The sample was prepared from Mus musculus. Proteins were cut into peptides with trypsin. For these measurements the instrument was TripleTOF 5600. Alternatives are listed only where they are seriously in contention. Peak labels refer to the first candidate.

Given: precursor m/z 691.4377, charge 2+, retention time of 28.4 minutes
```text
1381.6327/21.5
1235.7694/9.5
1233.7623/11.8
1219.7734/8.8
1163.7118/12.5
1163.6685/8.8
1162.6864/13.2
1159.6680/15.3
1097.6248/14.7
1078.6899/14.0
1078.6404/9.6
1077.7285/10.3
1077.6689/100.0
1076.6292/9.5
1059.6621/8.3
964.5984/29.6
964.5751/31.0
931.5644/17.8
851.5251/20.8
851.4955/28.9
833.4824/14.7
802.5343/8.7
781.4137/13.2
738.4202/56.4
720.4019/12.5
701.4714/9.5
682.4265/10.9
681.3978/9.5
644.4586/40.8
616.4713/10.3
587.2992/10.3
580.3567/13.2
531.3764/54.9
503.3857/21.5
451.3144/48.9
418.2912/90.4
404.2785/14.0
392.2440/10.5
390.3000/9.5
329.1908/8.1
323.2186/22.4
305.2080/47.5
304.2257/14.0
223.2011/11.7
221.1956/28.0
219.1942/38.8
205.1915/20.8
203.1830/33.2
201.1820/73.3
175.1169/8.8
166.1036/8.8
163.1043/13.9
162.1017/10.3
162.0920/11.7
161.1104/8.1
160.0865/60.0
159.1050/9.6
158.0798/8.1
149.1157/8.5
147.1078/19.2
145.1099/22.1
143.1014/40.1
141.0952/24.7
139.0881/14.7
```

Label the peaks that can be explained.
305.2080 = tag ion | 390.3000 = a1 | 418.2912 = b1 | 451.3144 = y1 | 503.3857 = a2 | 531.3764 = b2 | 580.3567 = y2 | 616.4713 = a3 | 644.4586 = b3 | 681.3978 = y3 | 682.4265 = p-H2O(2+) | 701.4714 = b4 | 720.4019 = y4-H2O | 738.4202 = y4 | 802.5343 = b5 | 833.4824 = y5-H2O | 851.5251 = y5 | 931.5644 = b6 | 964.5984 = y6

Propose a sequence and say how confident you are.
(itraq8)-LLLGTEK(itraq8)
Conf.: confident, 99%
Other contenders: none

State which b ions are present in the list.
b1, b2, b3, b4, b5 and b6.

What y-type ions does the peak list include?
y1, y2, y3, y4, y5 and y6.

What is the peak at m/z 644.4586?
m/z 644.4586 is due to b3, that is, the first 3 residues (LLL), charge 1+.